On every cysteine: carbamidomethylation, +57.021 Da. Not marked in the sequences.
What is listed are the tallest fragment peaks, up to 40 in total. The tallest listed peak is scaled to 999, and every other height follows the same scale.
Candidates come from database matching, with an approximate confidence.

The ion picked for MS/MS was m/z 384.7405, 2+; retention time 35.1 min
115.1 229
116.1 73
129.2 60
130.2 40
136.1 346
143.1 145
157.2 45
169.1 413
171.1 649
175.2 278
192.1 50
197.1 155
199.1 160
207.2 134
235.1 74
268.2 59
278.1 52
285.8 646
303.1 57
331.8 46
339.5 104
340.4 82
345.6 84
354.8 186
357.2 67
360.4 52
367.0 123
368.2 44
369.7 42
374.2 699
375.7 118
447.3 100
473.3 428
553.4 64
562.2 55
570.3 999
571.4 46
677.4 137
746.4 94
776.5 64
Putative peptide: VVPVAQR
P(correct): 99%
Chemical formula: C34H61N11O9; Theoretical neutral mass: 767.4654 Da; Bond coverage: 5 of 6; Observed mass: 767.466 Da
Peak labels: 175.2 (y1) | 303.1 (y2) | 374.2 (y3) | 473.3 (y4) | 570.3 (y5) | 285.8 (y5++) | 199.1 (b2) | 157.2 (y1-H2O) | 357.2 (y3-NH3) | 553.4 (y5-NH3) | 278.1 (b3-H2O) | 171.1 (a2) | 268.2 (a3) | 375.7 (precursor-H2O++) | 571.4 (y5 13C)

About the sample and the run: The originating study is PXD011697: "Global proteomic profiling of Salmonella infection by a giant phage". Species sampled: Salmonella phage SPN3US. Cleavage enzyme: trypsin. The data come from Orbitrap Fusion Lumos. Low-resolution MS/MS; allow 0.5 m/z on fragment masses.